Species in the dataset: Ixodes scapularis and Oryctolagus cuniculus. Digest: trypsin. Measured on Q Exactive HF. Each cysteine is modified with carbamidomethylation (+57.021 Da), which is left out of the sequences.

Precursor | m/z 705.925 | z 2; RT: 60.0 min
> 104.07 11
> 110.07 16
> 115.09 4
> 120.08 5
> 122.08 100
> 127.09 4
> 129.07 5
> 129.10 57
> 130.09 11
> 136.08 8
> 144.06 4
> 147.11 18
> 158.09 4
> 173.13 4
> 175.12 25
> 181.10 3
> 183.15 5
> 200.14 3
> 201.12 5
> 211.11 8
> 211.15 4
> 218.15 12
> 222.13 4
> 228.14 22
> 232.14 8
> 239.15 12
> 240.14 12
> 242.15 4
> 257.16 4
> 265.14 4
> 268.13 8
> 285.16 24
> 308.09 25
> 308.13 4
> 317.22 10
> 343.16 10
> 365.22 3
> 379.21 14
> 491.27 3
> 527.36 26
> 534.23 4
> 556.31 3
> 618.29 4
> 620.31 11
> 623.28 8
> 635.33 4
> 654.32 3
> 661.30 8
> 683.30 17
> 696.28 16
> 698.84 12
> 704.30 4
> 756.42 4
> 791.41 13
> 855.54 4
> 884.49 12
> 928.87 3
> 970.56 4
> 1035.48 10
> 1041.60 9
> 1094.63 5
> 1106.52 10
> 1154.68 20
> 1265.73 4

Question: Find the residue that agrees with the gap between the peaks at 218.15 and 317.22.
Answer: Difference 99.07, in line with valine (V) (residue mass 99.07).

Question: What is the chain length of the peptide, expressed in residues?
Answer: The peptide has 13 residues.

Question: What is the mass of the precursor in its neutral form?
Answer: 1409.835 Da, calculated as (m/z − 1.00728) × 2.

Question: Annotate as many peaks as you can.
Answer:
- y1 +K, 147.11
- y2 +A, 218.15
- y3 +V, 317.22
- y5 +PI, 527.36
- y8 +TVQ, 855.54
- y9 +D, 970.56
- y10 +A, 1041.60
- y11 +L, 1154.68
- b2 +KQ, 257.16
- b5 +LAD, 556.31
- b7 +TV, 756.42
- b8 +Q, 884.49
- b9(2+) +P, 491.27
- b10 +I, 1094.63
- y1-H2O, 129.10
- y1-NH3, 130.09
- y2-H2O, 200.14
- y2-NH3, 201.12
- y12-NH3, 1265.73
- b2-H2O, 239.15
- b2-NH3, 240.14

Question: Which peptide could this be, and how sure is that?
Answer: KQLADTVQPIVAK
P(correct): 99%
Other candidates: n/a

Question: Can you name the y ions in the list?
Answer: y1, y2, y3, y5, y8, y9, y10 and y11.

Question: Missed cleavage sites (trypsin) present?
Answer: n = 1; after K1.